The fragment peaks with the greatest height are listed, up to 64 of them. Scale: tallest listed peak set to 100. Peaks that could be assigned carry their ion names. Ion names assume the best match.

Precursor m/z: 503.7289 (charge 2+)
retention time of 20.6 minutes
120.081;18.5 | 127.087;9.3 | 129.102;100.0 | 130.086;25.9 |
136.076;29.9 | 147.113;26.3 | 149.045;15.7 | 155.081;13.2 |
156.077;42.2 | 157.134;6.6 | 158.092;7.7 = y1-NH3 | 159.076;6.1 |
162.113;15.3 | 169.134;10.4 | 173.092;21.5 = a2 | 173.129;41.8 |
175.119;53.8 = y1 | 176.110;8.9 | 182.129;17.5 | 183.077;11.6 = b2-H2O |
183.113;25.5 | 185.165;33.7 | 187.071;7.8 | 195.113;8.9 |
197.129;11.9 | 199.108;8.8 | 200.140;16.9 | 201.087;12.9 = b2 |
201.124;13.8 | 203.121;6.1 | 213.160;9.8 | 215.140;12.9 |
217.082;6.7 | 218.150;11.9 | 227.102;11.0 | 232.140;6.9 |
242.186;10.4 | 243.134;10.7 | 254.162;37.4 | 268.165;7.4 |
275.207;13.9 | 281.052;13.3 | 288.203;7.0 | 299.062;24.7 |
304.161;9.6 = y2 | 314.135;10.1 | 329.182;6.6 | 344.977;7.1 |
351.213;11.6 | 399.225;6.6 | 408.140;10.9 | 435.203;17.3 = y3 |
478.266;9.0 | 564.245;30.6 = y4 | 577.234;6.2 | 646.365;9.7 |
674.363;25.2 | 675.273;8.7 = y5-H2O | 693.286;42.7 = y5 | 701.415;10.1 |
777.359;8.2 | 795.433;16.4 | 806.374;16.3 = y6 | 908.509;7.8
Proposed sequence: EAIEEMER, 99%
Modifications: none
Chemical formula: C40H67N11O17S
Intensity explained: 21%
Cleavages seen: 6 of 7
From protein: Ferrochelatase, mitochondrial (Fech, P22315)
Position in protein: 171-178
Observed mass: 1005.443 Da
Order not fixed by the main ion series: E1-A2

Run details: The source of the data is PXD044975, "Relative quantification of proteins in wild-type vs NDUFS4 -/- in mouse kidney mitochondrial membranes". The specimen is from Mus musculus. The sample: material: kidney mitochondrial membranes; genotype: Ndufs4 knockout (-/-); health: Leigh syndrome model; time: age 4-5 weeks. For digestion, trypsin was used. These are HCD spectra acquired on Q Exactive HF.